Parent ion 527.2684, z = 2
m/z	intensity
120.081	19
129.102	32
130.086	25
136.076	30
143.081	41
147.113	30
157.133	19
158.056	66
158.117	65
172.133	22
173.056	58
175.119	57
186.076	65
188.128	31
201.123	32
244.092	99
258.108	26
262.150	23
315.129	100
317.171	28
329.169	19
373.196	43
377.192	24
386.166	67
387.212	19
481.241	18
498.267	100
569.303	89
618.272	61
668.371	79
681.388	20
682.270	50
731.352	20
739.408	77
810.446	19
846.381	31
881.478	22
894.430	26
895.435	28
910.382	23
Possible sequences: {"(carb)-EAAAVAPPER": "99%"}
Mods: carbamylation on the N-terminus | Monoisotopic mass: 1052.5251 Da | Precursor error: -2.7 ppm | Protein's organism: Homo sapiens | Neutral mass: 1052.522 Da
Labelled peaks: 143.08 -> internal-AA | 173.06 -> b_1 | 175.12 -> y_1 | 244.09 -> b_2 | 315.13 -> b_3 | 386.17 -> b_4 | 481.24 -> y_4-17 | 498.27 -> y_4 | 569.30 -> y_5 | 668.37 -> y_6 | 739.41 -> y_7 | 810.45 -> y_8 | 881.48 -> y_9

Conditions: The analysed material came from Homo sapiens. Digestion enzyme: trypsin. Frag. method: HCD.